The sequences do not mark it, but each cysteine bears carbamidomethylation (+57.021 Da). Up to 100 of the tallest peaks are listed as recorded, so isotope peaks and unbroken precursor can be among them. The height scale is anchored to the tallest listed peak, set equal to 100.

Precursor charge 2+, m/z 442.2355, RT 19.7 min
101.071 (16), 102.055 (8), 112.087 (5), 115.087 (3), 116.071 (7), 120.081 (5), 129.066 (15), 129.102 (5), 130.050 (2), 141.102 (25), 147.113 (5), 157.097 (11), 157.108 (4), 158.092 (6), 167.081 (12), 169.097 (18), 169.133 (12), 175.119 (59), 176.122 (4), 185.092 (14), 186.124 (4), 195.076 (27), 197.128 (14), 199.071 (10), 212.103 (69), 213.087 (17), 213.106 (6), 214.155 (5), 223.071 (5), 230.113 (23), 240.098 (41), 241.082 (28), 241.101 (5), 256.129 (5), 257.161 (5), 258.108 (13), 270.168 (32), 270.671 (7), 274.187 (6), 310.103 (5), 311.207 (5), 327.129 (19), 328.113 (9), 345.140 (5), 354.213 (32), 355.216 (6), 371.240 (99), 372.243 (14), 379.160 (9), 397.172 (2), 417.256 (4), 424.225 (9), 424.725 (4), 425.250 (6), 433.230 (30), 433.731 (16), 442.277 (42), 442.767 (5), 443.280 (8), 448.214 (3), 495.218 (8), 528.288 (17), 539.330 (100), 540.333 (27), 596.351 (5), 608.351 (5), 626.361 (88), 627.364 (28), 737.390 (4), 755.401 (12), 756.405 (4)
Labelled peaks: 539.330 [y5+], 371.240 [y3+], 626.361 [y6+], 175.119 [y1+], 240.098 [b2-H2O+], 354.213 [y3-NH3+], 270.168 [y5++], 433.230 [prec-H2O++], 627.364 [y6+ isotope], 241.082 [b2-NH3+], 540.333 [y5+ isotope], 141.102 [int. PA-CO], 230.113 [a2+], 327.129 [b3-H2O+], 169.097 [int. PA], 101.071 [a1+], 433.731 [prec-H2O++ isotope], 372.243 [y3+ isotope], 197.128 [int. PV], 185.092 [int. SP], 258.108 [b2+], 167.081 [int. SP-H2O], 169.133 [int. PV-CO], 755.401 [y7+], 157.097 [int. SP-CO], 328.113 [b3-NH3+], 495.218 [b5-H2O+], 102.055 [imm(E)], 270.671 [y5++ isotope], 425.250 [y4-NH3+], 355.216 [y3-NH3+ isotope], 274.187 [y2+], 158.092 [y1-NH3+], 112.087 [imm(R-NH3)], 256.129 [int. SPA], 608.351 [y6-H2O+], 257.161 [y2-NH3+], 241.101 [b2-H2O+ isotope], 345.140 [b3+], 157.108 [y1-H2O+], 756.405 [y7+ isotope], 737.390 [y7-H2O+], 176.122 [y1+ isotope]
Shortlist: {"QESPAPVR": "99%"}
Chemical formula: C37H62N12O13
Mass error: +0.6 ppm
Specificity: one end was not made by the enzyme
Residues whose order the peaks leave open: P4-A5

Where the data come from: The sample was taken from Synechococcus elongatus PCC 7942 = FACHB-805. Isolated thylakoid membranes digested in-solution with trypsin (Rapigest, ammonium bicarbonate), C18 StageTip desalting; nanoLC-MS/MS on a Q Exactive in data-dependent top-10 mode; label-free quantification in Progenesis QI. The sample: strain: PCC 7942; material: isolated thylakoid membranes; genotype: wild type; medium: BG11; treatment: growth light (40 µmol photons m-2 s-1); time: 14 days. Protein digestion was performed with trypsin. The spectra were recorded on Q Exactive.